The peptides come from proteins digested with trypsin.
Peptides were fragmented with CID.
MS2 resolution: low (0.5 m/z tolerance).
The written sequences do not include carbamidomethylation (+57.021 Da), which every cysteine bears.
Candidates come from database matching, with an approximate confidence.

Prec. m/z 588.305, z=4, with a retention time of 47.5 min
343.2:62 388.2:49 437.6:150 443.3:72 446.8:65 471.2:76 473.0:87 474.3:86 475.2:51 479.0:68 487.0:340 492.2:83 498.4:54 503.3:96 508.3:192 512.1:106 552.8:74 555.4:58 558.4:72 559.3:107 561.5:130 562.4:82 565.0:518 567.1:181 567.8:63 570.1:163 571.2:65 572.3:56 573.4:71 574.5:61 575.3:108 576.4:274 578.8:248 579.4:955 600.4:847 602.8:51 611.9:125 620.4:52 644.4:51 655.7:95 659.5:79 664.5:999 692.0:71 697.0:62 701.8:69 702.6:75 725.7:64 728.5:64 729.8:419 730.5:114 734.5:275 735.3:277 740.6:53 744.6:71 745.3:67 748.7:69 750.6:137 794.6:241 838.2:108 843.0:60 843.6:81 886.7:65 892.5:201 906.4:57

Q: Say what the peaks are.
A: 503.3 [y4] | 473.0 [y8++] | 565.0 [y10++] | 600.4 [y11++] | 664.5 [y12++] | 729.8 [y13++] | 487.0 [y13+++] | 794.6 [y14++] | 838.2 [y15++] | 559.3 [y15+++] | 886.7 [y16++] | 492.2 [b4] | 579.4 [b5] | 892.5 [b8] | 576.4 [b10++] | 611.9 [b11++] | 474.3 [b4-H2O]

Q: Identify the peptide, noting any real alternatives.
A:
#1 KESFSPSEMQAIAQELASLRK, probability 99%

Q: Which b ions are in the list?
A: b4, b5, b8, b10 and b11.